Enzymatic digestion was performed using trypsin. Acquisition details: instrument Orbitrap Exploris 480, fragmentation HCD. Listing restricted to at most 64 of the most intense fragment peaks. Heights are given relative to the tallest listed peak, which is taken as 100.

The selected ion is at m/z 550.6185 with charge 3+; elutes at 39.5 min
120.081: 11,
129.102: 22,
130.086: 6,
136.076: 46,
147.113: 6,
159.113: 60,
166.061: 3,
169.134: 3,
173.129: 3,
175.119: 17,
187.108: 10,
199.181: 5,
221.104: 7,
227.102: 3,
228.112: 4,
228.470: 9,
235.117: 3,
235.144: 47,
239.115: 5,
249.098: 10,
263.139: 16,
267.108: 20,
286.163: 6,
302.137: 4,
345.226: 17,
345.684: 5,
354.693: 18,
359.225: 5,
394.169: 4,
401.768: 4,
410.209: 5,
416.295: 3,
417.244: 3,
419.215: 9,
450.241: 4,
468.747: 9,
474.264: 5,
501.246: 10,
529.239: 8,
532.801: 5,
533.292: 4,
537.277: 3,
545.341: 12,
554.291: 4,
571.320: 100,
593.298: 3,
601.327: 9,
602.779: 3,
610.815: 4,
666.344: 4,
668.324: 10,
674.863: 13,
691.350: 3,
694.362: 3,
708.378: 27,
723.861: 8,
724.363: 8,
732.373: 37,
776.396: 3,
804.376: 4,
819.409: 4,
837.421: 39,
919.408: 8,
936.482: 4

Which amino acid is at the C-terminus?
Lysine, K.

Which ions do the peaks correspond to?
147.113 y1 +K, 416.295 y3 +RI, 545.341 y4 +E, 532.801 y8++, 601.327 y9++ +H, 674.863 y10++ +F, 450.241 y10+++, 732.373 y11++ +D, 187.108 b2 +SV, 302.137 b3 +D, 129.102 y1-H2O, 130.086 y1-NH3, 666.344 y10-NH3++, 723.861 y11-NH3++, 159.113 a2, 120.081 imm F, 724.363 y11-NH3++ isotope

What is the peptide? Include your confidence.
SVDFHFRTDERIK
Confidence in the match: 99%
Next best: none in contention